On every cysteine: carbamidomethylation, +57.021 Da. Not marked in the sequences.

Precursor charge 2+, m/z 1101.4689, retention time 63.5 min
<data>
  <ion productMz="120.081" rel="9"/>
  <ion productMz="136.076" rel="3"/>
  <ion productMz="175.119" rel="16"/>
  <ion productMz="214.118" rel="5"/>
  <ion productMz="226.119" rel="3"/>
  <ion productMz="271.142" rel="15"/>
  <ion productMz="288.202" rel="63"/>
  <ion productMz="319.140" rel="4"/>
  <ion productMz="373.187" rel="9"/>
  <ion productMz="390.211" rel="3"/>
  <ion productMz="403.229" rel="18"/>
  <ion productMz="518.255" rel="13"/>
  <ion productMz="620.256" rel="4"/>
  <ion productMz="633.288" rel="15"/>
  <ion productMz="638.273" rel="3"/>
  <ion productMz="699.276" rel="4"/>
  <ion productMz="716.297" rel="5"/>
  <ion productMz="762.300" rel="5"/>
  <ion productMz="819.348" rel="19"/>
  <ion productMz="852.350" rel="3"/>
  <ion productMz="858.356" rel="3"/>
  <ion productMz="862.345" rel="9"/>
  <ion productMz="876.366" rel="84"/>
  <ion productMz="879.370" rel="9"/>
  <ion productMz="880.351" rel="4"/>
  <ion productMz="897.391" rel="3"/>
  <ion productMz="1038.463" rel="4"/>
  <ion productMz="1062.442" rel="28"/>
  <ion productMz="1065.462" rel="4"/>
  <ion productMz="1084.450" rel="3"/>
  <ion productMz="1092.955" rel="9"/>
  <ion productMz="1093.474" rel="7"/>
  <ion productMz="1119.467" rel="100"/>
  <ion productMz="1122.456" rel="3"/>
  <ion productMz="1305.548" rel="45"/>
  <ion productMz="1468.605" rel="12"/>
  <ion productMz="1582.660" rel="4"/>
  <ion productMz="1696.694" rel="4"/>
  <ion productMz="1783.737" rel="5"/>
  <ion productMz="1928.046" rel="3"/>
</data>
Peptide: VNGFSNNYWGWGGEDDDLR picked at isotope +1 (strong, 90%)
Cleavages seen: 16 of 18
Observed mass: 2200.923 Da (M+1 peak)
Explained peaks:
mz,ion
120.081,Imm-F
136.076,Imm-Y
175.119,y1
214.118,b2
271.142,b3
288.202,y2
319.140,NGF internal
403.229,y3
518.255,y4
633.288,y5
716.297,b7-NH3
819.348,y7
858.356,y8-H2O
876.366,y8
879.370,b8-NH3
1062.442,y9
1119.467,y10
1122.456,b10-NH3
1305.548,y11
1468.605,y12
1582.660,y13
1696.694,y14
1783.737,y15

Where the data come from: In terms of species, the sample is from Homo sapiens. Proteins were proteolysed with trypsin. MS/MS fragmentation: HCD.